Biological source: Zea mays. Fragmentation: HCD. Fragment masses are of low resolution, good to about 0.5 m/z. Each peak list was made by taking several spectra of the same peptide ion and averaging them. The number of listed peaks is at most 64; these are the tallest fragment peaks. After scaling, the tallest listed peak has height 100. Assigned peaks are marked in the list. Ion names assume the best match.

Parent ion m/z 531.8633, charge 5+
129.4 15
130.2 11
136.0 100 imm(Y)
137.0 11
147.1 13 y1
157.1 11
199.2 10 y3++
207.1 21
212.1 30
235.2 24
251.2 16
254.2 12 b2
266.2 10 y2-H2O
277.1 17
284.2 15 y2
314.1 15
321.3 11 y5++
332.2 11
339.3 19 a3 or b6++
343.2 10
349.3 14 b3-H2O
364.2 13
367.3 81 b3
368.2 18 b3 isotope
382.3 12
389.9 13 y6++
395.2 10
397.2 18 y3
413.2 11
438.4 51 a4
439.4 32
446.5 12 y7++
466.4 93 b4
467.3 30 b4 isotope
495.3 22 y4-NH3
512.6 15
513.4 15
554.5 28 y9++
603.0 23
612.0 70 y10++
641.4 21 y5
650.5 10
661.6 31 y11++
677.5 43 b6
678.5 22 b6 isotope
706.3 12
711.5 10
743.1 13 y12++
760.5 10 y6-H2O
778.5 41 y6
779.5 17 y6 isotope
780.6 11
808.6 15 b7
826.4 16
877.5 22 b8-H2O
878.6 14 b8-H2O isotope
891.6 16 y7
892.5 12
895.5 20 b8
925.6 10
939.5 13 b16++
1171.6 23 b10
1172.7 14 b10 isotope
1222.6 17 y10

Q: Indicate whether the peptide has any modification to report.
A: Modifications to report: none.

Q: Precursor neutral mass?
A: The calculation (m/z − 1.00728) × 5 returns 2654.280 Da.

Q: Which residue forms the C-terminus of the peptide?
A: The residue is lysine (K).

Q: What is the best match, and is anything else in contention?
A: RPIVPNMSFEYVDSEIHEDLHK
Confidence: 99%

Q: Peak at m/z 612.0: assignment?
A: You are looking at y10++ at m/z 612.0, which corresponds to the last 10 residues (DSEIHEDLHK), charge 2+.

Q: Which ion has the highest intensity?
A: The identity of the m/z 136.0 peak is imm(Y): the immonium ion of tyrosine.